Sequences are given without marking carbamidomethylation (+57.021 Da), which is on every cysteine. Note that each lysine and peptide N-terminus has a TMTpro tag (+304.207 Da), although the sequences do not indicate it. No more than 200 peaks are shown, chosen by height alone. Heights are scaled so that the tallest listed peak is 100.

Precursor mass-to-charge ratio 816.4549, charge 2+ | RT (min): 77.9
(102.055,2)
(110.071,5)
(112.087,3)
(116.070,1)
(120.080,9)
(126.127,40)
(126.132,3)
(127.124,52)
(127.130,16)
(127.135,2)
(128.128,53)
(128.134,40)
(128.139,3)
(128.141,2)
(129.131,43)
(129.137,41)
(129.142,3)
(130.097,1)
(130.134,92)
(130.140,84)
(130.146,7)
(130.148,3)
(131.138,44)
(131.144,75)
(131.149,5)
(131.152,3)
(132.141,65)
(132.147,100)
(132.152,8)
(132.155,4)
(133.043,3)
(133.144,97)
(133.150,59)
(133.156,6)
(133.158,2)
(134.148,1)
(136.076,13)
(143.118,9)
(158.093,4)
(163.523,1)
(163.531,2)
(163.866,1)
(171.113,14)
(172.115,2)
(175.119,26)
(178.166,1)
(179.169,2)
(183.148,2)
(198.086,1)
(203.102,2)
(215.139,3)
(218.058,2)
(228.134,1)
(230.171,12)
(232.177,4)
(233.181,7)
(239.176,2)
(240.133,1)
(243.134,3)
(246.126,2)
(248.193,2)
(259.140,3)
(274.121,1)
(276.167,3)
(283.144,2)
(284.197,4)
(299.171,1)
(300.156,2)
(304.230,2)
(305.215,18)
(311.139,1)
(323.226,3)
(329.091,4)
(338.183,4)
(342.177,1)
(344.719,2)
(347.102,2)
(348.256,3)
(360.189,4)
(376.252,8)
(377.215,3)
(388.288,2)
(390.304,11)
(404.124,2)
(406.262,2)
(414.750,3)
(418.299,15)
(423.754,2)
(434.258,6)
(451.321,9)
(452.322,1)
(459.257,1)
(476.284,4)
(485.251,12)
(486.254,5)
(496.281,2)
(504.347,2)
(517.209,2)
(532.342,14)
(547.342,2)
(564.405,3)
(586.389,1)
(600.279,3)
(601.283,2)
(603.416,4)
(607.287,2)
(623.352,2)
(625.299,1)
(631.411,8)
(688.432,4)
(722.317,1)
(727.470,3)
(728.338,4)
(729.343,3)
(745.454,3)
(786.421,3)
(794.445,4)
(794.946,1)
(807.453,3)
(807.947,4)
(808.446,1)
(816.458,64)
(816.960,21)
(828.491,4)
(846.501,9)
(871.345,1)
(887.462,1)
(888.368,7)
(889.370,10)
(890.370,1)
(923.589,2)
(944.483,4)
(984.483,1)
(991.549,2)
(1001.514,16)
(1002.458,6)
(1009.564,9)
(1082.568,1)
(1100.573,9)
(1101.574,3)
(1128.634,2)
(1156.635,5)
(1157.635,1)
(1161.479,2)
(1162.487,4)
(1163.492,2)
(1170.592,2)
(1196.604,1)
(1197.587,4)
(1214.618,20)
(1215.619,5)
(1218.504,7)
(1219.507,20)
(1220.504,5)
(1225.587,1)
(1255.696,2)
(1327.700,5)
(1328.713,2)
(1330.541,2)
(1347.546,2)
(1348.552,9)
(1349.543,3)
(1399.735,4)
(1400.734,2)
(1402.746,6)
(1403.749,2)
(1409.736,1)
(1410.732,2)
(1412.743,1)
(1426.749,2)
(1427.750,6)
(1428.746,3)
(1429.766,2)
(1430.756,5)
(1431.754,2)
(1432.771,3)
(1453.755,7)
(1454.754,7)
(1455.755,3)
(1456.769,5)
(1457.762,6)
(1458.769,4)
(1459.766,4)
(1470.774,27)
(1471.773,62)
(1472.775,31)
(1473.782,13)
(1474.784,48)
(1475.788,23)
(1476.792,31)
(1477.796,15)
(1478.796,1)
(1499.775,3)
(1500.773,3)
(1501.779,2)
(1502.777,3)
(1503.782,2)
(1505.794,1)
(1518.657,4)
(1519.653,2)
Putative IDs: {"LNVGGTYFVTTR": "99%"}
Elemental formula: C68[13C]7H119N17[15N]2O21
Calculated monoisotopic mass: 1630.9003 Da
Share of listed intensity explained: 67%
Backbone bonds with an ion: 11 of 11
Protein: BTB/POZ domain-containing protein KCTD2 (KCTD2, Q14681)
Protein positions: 76-87
Residues the ladder does not order: none
Marked peaks:
132.147	reporter ion
133.144	reporter ion
130.134	reporter ion
130.140	reporter ion
131.144	reporter ion
132.141	reporter ion
816.458	parent++
133.150	reporter ion
128.128	reporter ion
127.124	reporter ion
131.138	reporter ion
129.131	reporter ion
129.137	reporter ion
128.134	reporter ion
126.127	reporter ion
175.119	y1
816.960	parent++ iso1
1214.618	y11
305.215	cleaved tag
127.130	reporter ion
1001.514	y9
418.299	b1
532.342	b2
136.076	immonium Y
390.304	a1
846.501	b6
120.080	immonium F
1100.573	y10
1009.564	b7
631.411	b3
132.152	reporter ion
130.146	reporter ion
133.156	reporter ion
131.149	reporter ion
1215.619	y11 iso1
1156.635	b8
603.416	a3
828.491	b6-H2O
688.432	b4
476.284	y4
1197.587	y11-NH3
944.483	y8
360.189	y3-NH3
807.947	parent-NH3++
132.155	reporter ion
158.093	y1-NH3
276.167	y2
745.454	b5
377.215	y3
807.453	parent-H2O++
129.142	reporter ion
130.148	reporter ion
786.421	y6
259.140	y2-NH3
131.152	reporter ion
128.139	reporter ion
126.132	reporter ion
112.087	immonium R-NH3
1101.574	y10 iso1
623.352	y5
504.347	a2
1128.634	a8
1255.696	b9
127.135	reporter ion
128.141	reporter ion
991.549	b7-H2O
459.257	y4-NH3
984.483	y9-NH3
808.446	parent-NH3++ iso1
134.148	reporter ion
887.462	y7
1082.568	y10-H2O
1157.635	b8 iso1
1196.604	y11-H2O

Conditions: The sample: organism: Homo sapiens; influenza A virus; strain: A549; material: cells; fraction: F14. Digested with trypsin. The method of fragmentation was HCD.